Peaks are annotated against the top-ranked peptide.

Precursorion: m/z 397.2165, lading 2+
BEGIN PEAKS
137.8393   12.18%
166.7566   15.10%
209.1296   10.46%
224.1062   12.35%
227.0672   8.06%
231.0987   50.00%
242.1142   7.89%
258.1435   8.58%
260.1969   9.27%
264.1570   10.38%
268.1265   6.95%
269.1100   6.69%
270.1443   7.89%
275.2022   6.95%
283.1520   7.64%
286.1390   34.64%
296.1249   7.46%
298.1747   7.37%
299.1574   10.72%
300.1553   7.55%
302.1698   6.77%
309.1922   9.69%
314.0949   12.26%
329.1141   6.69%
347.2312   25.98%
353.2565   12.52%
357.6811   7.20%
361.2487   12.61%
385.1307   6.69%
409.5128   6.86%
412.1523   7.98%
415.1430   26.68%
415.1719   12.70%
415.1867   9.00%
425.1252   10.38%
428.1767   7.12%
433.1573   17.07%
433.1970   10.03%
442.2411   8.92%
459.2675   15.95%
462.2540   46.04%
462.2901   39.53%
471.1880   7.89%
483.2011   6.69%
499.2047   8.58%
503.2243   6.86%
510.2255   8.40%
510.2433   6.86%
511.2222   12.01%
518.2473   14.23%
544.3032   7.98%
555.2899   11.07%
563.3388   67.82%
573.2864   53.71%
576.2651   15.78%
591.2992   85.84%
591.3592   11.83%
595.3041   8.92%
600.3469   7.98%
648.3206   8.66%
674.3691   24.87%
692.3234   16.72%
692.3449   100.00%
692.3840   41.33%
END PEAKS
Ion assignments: y(5) = 563.3388, b(2) = 231.0987, y(6) = 692.3840, y(4) = 462.2901, y(6)-H2O = 674.3691, y(3) = 361.2487, b(4) = 433.1970, y(2) = 260.1969, b(4)-H2O = 415.1867
Top hit: TETTTLK (confidence 0.99)
Error: -5.6 ppm
Intensity explained: 24%
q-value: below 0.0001
Protein: Probable mitochondrial-processing peptidase subunit beta (qcr1, Q9P7X1)
Order taken from the database: L6-K7
Apparently also in the isolation window: TTEDSLK, charge 2, m/z 397.20; its peaks: y(3) = 347.2312, y(4) = 462.2540, y(5) = 591.2992, y(6) = 692.3449

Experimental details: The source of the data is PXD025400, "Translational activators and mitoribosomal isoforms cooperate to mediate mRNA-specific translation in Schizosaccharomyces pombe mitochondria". The origin of the sample is Schizosaccharomyces pombe 927. Recorded for this sample: material: mitochondria; extract: anti-cMyc immunoprecipitate. Cleaved with trypsin. Acquired on timsTOF Pro.